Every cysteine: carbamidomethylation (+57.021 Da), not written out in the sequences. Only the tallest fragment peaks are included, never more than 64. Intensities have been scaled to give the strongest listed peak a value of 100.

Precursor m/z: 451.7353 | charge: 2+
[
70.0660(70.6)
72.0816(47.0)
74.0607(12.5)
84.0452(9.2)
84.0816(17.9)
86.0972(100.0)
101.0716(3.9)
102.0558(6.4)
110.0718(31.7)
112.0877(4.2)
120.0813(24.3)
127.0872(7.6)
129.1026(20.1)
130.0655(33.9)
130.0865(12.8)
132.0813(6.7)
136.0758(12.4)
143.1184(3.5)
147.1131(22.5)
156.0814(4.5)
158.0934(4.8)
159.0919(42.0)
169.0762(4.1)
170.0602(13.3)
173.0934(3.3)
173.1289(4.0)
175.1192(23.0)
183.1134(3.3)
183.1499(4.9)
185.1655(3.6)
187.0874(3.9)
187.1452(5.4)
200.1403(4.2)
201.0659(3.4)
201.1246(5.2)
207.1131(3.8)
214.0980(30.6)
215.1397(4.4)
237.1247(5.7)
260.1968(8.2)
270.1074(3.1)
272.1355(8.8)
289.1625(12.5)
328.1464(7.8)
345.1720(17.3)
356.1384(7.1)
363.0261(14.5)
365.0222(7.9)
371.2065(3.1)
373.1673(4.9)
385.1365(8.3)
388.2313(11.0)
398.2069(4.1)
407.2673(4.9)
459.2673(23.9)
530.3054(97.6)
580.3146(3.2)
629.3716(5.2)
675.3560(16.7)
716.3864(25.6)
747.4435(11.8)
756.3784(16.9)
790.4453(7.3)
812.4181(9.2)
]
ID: WWAAVGGR
Posterior probability: 99%
Theoretical neutral mass: 901.4559 Da; Mass error: +0.2 ppm; Intensity explained: 34%; Bonds covered: 6 of 7; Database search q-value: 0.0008; Protein's organism: Enterobacter cloacae; Precursor neutral mass: 901.456 Da
Assignments: 72.0816: immonium V, 112.0877: immonium R-NH3, 158.0934: y1-NH3, 159.0919: immonium W, 175.1192: y1, 272.1355: y3-NH3, 289.1625: y3, 345.1720: a2, 371.2065: y4-NH3, 373.1673: b2, 388.2313: y4, 459.2673: y5, 530.3054: y6, 716.3864: y7

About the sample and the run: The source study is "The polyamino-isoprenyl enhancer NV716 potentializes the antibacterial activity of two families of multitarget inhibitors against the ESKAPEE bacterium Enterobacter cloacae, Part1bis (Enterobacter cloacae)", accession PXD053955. The sample analysed here came from Enterobacter cloacae. Sample details: strain: ATCC 23355; material: cell lysate; extract: streptavidin enrichment of click-labelled proteins. Digestion protease: trypsin. For these measurements the instrument was Q Exactive Plus. Processing: isotope clusters collapsed and converted to charge 1; other peaks left as measured.